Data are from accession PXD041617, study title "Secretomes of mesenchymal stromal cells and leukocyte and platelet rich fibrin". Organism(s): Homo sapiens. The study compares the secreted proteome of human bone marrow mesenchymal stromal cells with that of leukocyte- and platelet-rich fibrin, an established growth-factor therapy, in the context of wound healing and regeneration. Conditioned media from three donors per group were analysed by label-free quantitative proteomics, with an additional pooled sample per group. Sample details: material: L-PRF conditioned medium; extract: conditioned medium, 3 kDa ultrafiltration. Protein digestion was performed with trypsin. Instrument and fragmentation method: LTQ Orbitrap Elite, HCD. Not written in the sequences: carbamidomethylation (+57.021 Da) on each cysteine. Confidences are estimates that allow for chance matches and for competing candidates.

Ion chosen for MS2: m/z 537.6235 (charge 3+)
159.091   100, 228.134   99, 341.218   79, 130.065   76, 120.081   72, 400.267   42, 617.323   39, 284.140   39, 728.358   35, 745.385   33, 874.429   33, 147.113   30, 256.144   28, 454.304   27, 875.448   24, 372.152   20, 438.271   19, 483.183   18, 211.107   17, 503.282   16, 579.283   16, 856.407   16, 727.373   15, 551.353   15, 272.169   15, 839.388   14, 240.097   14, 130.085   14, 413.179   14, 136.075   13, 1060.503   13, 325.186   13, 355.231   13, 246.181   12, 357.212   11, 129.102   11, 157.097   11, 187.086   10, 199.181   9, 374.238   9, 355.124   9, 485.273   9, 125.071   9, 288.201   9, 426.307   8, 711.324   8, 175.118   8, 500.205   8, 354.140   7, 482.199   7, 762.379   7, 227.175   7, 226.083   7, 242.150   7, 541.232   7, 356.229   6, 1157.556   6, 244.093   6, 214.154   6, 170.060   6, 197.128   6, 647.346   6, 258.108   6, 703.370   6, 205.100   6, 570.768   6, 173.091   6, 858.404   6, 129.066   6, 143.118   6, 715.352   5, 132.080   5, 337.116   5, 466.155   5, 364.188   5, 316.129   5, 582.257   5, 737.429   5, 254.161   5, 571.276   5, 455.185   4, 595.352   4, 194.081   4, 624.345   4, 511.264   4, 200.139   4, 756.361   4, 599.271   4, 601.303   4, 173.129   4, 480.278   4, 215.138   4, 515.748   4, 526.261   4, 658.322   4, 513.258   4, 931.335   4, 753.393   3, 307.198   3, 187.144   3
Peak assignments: 129.102 y1-H2O, 130.085 y1-NH3, 147.113 y1, 159.091 Imm-W, 199.181 int(IL-CO), 200.139 a2, 211.107 b2-NH3, 214.154 int(QI-CO), 226.083 int(NE-H2O), 227.175 int(IL), 228.134 b2, 240.097 int(EQ-H2O), 242.150 int(QI), 244.093 int(NE), 246.181 y2, 256.144 int(PW-CO), 258.108 int(EQ), 284.140 int(PW), 316.129 int(WE), 341.218 b3, 354.140 int(EQN-H2O), 355.231 int(QIL), 356.229 y3-H2O, 357.212 y3-NH3, 364.188 y6-H2O 2+, 372.152 int(EQN), 374.238 y3, 413.179 int(PWE), 426.307 a4, 454.304 b4, 485.273 y4-H2O, 503.282 y4, 551.353 b5, 570.768 y9-NH3 2+, 579.283 y9 2+, 617.323 y5, 727.373 y6-H2O, 728.358 y6-NH3, 737.429 b6, 745.385 y6, 856.407 y7-H2O, 874.429 y7, 1060.503 y8, 1157.556 y9
Likeliest peptide: VQILPWEQNEQVK - very high, 99%
PTMs: none; Chemical formula: C73H115N19O22; Theoretical neutral mass: 1609.8464 Da; Mass error: +1.4 ppm; Backbone bonds with an ion: 11 of 12; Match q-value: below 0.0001; Taxon: Homo sapiens; Stretches of unproven order: V1-Q2